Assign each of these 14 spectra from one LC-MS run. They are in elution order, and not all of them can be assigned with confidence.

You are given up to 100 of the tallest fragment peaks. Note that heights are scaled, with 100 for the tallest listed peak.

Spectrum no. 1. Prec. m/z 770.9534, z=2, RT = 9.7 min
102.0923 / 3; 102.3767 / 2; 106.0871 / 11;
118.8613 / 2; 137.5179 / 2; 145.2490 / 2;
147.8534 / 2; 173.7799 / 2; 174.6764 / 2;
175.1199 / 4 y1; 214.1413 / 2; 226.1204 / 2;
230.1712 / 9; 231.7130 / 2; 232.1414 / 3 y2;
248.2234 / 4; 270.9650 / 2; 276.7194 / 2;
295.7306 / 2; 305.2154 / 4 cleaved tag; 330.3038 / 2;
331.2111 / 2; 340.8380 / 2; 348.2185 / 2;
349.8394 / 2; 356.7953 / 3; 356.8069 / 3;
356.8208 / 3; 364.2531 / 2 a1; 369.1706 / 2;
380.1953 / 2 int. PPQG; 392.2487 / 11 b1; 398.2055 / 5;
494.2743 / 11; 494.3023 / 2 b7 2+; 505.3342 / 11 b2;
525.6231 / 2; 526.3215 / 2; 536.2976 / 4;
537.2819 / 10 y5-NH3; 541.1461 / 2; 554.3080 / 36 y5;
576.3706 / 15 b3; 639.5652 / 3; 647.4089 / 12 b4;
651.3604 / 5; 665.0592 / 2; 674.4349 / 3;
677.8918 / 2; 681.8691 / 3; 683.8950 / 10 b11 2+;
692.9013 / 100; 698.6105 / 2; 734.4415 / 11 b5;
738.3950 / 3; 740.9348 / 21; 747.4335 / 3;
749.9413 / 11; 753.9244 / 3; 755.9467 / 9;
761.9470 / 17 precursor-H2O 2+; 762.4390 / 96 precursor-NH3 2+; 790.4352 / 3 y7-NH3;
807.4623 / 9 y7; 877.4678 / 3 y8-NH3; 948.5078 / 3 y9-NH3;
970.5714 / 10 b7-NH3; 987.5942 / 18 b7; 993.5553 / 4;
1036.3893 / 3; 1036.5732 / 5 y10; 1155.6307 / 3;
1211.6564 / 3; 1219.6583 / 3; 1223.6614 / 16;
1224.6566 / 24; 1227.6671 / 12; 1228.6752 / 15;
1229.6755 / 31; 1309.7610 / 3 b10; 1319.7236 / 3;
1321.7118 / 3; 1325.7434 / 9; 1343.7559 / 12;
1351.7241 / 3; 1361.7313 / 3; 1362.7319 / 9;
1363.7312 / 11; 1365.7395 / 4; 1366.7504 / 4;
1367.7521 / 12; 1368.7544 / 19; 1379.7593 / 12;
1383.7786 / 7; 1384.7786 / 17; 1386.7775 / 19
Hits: {"[TMTpro]-SLAASPRPPQGR": "very high"}
Intensity explained: 36% | Bond coverage: 8 of 11 | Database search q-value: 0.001

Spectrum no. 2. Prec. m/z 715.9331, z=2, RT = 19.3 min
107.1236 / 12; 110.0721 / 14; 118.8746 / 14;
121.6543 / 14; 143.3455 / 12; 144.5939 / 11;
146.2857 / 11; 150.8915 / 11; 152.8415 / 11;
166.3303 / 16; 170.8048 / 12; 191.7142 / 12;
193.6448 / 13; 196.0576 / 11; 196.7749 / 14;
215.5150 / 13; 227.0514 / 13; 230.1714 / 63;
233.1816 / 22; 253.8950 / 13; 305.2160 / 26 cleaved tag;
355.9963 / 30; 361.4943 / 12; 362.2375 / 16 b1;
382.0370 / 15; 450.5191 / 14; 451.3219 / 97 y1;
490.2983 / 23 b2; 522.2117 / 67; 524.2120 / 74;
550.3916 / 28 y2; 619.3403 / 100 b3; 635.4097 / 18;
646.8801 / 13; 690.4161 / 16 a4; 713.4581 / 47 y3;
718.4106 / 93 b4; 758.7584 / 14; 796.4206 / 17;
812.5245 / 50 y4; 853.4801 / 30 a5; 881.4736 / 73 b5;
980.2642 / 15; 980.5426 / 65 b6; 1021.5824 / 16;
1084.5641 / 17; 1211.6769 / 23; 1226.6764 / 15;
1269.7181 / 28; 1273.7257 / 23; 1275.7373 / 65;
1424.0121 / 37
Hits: {"[TMTpro]-GQEVYVK[TMTpro]": "very high"}
Intensity explained: 45% | Bond coverage: 6 of 6 | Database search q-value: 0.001

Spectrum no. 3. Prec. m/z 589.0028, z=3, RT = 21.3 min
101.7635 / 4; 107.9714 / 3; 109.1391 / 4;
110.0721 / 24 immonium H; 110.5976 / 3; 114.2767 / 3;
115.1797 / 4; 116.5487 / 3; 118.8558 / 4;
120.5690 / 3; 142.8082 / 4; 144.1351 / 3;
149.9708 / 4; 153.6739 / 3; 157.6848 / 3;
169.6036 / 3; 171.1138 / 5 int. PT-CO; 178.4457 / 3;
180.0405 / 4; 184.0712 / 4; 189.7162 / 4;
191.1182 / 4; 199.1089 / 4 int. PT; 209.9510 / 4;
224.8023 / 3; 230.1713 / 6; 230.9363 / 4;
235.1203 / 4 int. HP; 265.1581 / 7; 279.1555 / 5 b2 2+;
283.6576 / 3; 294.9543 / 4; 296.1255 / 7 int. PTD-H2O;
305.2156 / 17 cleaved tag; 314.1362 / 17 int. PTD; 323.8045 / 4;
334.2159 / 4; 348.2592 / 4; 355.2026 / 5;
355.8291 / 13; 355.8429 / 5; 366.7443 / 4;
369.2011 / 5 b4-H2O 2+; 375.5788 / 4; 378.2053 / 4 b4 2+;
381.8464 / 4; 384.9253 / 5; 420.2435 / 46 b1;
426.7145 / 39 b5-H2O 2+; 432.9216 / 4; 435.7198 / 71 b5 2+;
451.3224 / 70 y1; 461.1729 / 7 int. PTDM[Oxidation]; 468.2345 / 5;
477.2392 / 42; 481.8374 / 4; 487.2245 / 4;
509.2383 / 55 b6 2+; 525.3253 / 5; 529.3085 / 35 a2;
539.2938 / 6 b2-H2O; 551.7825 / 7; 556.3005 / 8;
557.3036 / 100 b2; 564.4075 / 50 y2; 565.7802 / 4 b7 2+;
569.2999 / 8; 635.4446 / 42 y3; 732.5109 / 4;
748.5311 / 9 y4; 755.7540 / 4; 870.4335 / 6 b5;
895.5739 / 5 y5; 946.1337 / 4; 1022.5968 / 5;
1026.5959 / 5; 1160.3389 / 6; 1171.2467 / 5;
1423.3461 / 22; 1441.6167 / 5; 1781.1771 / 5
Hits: {"[TMTpro]-DHPTDM[Oxidation]LALK[TMTpro]": "very high"}
Intensity explained: 67% | Bond coverage: 8 of 9 | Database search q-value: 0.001

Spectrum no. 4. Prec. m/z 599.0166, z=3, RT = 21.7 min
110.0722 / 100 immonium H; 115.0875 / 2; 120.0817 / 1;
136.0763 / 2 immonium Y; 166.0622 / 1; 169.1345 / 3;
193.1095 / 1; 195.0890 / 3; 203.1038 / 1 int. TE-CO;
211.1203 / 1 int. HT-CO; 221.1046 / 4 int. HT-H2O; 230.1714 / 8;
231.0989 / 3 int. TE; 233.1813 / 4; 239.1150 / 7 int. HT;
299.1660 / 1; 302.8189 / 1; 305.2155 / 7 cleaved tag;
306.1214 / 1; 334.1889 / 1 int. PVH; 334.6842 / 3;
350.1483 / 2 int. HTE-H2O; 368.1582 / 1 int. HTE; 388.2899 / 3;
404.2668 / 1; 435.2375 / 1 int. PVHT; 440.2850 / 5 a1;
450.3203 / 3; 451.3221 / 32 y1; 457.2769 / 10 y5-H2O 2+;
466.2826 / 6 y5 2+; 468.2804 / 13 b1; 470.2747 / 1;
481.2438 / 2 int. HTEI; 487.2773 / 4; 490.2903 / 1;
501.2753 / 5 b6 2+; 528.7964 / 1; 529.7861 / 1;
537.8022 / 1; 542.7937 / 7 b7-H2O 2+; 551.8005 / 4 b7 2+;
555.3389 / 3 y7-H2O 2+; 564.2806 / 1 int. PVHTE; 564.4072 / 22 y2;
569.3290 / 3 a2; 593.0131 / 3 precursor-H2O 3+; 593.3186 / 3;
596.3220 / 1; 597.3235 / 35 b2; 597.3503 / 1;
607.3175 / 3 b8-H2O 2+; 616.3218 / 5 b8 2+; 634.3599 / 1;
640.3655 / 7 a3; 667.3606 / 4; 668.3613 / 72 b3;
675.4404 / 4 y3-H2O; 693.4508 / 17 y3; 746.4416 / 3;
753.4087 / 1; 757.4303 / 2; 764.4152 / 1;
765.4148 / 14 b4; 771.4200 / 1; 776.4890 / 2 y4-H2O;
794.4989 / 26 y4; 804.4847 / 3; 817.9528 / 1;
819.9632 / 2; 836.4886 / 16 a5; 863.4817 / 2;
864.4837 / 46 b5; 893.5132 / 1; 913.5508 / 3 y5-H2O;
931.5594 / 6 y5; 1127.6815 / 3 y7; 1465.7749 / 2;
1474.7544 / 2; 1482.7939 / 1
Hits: {"[TMTpro]-YEAPVHTEIK[TMTpro]": "very high"}
Intensity explained: 86% | Bond coverage: 9 of 9 | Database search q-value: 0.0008

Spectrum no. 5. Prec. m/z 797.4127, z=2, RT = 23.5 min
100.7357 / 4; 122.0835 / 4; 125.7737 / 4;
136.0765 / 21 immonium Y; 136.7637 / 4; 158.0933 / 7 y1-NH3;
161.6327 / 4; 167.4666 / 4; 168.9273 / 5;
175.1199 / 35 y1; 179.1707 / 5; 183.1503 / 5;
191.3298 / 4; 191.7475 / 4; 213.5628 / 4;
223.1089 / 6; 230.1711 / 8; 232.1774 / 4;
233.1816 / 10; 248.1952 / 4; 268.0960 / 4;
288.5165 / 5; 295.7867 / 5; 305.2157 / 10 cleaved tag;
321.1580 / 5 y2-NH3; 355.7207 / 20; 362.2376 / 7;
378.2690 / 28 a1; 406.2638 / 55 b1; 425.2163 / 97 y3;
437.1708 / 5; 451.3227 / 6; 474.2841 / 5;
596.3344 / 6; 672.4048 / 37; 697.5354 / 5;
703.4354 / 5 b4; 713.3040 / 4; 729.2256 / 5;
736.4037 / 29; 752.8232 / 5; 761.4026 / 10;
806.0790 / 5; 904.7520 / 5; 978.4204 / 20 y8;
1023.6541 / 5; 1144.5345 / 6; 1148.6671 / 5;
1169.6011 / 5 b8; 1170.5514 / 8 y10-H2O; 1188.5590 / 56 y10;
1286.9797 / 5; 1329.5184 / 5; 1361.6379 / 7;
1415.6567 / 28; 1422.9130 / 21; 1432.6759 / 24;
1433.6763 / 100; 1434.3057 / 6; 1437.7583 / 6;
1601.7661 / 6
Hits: {"[TMTpro]-TPISTYSDSYR": "very high"}
Intensity explained: 43% | Bond coverage: 5 of 10 | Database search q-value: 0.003

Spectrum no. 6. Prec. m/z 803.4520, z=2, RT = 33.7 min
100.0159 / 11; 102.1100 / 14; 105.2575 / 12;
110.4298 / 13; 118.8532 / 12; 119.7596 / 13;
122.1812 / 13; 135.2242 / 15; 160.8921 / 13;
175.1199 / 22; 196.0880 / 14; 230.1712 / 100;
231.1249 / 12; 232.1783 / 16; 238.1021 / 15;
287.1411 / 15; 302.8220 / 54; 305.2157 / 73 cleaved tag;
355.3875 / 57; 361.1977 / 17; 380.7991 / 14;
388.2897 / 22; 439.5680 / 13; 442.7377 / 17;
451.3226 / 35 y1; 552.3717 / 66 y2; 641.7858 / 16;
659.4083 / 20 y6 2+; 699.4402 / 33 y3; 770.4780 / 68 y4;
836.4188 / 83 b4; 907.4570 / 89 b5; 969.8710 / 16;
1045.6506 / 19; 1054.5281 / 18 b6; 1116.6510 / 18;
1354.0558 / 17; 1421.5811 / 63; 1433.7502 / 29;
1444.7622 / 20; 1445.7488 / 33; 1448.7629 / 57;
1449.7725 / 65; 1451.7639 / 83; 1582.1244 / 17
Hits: {"[Acetyl]-MDDK[TMTpro]AFTK[TMTpro]": "very high"}
Intensity explained: 34% | Bond coverage: 5 of 7 | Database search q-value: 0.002

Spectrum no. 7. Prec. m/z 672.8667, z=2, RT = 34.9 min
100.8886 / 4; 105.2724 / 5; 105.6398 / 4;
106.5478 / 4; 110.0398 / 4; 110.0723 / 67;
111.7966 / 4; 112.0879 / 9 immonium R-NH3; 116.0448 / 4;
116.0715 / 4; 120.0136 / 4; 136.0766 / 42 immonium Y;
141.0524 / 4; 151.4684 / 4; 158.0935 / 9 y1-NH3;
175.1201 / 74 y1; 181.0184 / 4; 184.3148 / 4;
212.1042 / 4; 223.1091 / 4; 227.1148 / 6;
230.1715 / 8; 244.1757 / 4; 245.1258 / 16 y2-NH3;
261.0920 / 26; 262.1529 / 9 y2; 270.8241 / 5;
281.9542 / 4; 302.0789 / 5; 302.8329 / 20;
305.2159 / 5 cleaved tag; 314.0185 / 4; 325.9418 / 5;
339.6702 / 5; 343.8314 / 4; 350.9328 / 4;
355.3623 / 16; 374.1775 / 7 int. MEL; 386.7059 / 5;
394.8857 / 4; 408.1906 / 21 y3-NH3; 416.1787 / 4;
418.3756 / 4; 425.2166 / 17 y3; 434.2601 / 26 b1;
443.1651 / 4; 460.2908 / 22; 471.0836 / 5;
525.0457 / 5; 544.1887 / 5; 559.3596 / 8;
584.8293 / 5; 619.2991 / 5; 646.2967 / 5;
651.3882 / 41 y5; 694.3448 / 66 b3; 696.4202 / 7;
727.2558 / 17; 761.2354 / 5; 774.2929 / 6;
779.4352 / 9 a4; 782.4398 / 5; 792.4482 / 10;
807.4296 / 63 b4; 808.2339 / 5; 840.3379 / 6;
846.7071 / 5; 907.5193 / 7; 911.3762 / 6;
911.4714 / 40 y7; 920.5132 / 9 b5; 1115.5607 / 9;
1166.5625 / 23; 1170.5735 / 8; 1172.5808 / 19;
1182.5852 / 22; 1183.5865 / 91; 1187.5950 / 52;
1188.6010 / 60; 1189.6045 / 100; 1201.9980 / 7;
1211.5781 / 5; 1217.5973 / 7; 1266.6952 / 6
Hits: {"[TMTpro]-EMELIYSR": "very high"}
Intensity explained: 36% | Bond coverage: 6 of 7 | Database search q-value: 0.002

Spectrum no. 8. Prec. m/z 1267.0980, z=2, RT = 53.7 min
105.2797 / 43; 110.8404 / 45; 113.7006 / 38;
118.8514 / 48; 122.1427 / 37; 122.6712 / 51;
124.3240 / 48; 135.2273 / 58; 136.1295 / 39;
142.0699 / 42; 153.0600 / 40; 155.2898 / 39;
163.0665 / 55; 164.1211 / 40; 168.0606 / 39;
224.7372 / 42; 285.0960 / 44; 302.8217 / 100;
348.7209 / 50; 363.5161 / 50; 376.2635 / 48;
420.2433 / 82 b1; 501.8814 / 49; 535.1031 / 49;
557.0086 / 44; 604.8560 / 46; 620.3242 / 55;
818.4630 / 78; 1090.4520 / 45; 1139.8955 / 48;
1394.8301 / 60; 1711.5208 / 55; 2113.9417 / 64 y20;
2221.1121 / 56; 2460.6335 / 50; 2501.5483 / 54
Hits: {"[TMTpro]-DTPPQGEESHSGDGSTLETER": "low"}

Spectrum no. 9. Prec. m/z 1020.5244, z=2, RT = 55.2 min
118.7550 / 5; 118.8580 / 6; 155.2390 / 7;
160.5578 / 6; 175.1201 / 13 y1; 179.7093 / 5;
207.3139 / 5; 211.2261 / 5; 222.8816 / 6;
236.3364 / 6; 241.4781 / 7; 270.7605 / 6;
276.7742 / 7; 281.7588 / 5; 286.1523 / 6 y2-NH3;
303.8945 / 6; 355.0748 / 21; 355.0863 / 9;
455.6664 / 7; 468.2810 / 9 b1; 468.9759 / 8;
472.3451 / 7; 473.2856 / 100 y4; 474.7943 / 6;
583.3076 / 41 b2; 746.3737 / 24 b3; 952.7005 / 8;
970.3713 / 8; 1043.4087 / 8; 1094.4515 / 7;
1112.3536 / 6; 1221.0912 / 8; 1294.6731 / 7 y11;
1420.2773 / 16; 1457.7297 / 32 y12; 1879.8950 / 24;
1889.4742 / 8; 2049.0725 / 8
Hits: {"[TMTpro]-YDYIETVTYDGIQR": "high"}
Intensity explained: 49% | Bond coverage: 5 of 13 | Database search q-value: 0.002

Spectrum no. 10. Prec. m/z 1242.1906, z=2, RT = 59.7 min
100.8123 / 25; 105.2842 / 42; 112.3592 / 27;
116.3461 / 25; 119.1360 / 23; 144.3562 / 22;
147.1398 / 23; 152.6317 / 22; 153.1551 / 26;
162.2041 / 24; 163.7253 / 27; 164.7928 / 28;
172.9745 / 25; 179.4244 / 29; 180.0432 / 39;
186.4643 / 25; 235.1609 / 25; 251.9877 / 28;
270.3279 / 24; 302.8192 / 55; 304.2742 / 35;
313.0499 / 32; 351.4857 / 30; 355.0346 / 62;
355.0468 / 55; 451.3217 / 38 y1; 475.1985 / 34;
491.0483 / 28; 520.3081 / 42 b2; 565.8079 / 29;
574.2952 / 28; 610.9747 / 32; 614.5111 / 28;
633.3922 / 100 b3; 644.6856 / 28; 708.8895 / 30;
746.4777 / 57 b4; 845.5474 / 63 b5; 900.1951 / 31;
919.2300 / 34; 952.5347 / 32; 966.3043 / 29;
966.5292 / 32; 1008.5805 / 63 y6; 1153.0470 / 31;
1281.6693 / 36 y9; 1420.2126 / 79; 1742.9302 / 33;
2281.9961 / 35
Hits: {"[TMTpro]-SQLIVVEEGSEPSELMK[TMTpro]": "high"}
Intensity explained: 23% | Bond coverage: 7 of 16 | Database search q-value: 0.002

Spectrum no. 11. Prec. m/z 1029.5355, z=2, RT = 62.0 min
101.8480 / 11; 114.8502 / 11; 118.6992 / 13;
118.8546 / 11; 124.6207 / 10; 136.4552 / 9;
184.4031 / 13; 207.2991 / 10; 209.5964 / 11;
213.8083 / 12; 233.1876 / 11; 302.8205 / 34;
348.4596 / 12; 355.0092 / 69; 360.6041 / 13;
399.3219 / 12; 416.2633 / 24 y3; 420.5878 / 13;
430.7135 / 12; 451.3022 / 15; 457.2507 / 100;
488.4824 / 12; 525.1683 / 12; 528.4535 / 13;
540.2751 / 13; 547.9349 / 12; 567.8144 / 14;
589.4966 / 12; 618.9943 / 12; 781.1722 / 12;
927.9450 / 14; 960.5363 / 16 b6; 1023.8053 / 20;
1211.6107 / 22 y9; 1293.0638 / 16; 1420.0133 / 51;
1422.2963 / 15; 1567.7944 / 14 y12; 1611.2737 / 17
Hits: {"[TMTpro]-ADIQDIFYQEDQIR": "high"}
Intensity explained: 11% | Bond coverage: 4 of 13 | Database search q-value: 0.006

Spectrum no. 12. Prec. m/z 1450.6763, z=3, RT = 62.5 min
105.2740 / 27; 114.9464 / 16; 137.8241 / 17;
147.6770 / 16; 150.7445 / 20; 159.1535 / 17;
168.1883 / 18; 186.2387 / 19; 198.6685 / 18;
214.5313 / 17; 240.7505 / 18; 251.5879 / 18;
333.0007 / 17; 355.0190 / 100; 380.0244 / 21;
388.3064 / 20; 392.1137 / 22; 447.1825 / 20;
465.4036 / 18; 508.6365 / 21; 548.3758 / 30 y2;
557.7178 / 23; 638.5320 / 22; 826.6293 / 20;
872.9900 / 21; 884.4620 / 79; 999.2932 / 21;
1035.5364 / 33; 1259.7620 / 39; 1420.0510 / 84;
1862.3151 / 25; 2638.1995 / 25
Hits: {"[TMTpro]-SNFPM[Oxidation]GPGSDGPMGGMGGMEPHHMNGSLGSGDIDGLPK[TMTpro]": "very low", "[TMTpro]-SNFPMGPGSDGPMGGMGGMEPHHM[Oxidation]NGSLGSGDIDGLPK[TMTpro]": "very low", "[TMTpro]-SNFPMGPGSDGPMGGMGGM[Oxidation]EPHHMNGSLGSGDIDGLPK[TMTpro]": "very low", "[TMTpro]-SNFPMGPGSDGPM[Oxidation]GGMGGMEPHHMNGSLGSGDIDGLPK[TMTpro]": "very low"}
The site of the modification is ambiguous.

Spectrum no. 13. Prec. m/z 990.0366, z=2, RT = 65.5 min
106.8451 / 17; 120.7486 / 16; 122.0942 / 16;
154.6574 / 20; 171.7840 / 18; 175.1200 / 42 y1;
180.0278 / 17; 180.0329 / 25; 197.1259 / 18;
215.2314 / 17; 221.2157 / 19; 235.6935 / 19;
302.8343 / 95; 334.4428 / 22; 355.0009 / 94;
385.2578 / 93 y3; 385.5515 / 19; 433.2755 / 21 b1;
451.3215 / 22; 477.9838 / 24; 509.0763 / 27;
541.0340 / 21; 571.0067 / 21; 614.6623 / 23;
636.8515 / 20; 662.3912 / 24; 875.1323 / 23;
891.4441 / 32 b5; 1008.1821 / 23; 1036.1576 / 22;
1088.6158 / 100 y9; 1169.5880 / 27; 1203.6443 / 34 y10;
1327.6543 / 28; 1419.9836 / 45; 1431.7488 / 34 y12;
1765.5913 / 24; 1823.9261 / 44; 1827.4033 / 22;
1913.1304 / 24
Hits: {"[TMTpro]-QDLDDNFISLEPLR": "high"}
Intensity explained: 28% | Bond coverage: 6 of 13 | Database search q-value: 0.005

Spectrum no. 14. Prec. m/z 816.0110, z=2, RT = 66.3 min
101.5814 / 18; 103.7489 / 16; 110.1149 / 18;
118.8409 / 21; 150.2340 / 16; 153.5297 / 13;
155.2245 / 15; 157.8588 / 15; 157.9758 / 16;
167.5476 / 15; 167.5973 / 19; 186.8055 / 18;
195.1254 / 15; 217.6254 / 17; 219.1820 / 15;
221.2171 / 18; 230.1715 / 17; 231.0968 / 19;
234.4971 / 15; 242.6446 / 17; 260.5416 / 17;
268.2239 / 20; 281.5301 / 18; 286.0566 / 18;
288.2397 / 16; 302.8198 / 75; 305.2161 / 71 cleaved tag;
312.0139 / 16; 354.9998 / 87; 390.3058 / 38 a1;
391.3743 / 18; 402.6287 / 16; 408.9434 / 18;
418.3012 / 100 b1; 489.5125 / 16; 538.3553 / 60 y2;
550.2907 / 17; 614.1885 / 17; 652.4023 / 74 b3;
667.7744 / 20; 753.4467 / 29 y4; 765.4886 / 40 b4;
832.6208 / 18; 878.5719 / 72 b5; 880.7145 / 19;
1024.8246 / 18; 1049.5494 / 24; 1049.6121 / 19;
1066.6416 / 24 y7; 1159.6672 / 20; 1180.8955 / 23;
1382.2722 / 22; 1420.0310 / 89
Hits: {"[TMTpro]-IFSILSQSK[TMTpro]": "very high"}
Intensity explained: 34% | Bond coverage: 6 of 8 | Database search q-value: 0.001

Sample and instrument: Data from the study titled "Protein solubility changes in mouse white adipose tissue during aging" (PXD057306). The biological source of the sample is Mus musculus. Recorded for this sample: run type: fraction series; material: white adipose tissue; fraction: basic pH reverse phase fraction 26. Digestion of the proteins employed trypsin. The instrument in this experiment was Q Exactive HF; ions were fragmented by HCD.